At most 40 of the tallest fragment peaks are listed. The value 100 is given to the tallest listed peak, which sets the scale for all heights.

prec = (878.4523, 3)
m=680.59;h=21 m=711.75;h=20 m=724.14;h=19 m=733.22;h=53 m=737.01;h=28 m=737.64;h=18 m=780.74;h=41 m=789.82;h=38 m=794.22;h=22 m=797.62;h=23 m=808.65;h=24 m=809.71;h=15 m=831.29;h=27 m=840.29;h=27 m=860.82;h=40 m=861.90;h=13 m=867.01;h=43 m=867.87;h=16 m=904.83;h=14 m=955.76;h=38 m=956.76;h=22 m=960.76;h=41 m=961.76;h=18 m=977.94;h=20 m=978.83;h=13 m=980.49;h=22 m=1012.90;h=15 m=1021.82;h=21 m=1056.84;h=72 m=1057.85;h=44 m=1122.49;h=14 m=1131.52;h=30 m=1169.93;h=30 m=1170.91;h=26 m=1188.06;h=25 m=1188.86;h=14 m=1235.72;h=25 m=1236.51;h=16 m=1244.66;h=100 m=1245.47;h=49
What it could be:
1. TTETELGKEM(+15.99)TNLLTFQSGYLIK - 90%
Monoisotopic mass: 2632.3306 Da | Mass error: +1.7 ppm | Backbone bonds with an ion: 8 of 22 | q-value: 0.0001 | Residues the ladder does not order: T1-L6, G7-L13, S18-Y20, I22-K23
Peak labels:
y6	680.59
y7	808.65
y8	955.76
y9	1056.84
y10	1169.93
y17++	980.49
b13++	733.22
b14++	789.82
b15++	840.29
b17++	977.94
b20++	1131.52
b21++	1188.06
b13-H2O++	724.14
b14-H2O++	780.74
b15-H2O++	831.29
b16-H2O++	904.83
y7 isotope	809.71
y8 isotope	956.76
y9 isotope	1057.85
y10 isotope	1170.91

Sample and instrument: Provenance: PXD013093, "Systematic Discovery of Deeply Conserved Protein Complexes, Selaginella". Taxonomy: Selaginella moellendorffii. Sample details: run type: fraction series; material: green tissue; extract: native protein extract, size exclusion chromatography; fraction: SEC fraction 26. Digestion of the proteins employed trypsin. For these measurements the instrument was Orbitrap Fusion Lumos. Fragment masses are of low resolution, good to about 0.5 m/z.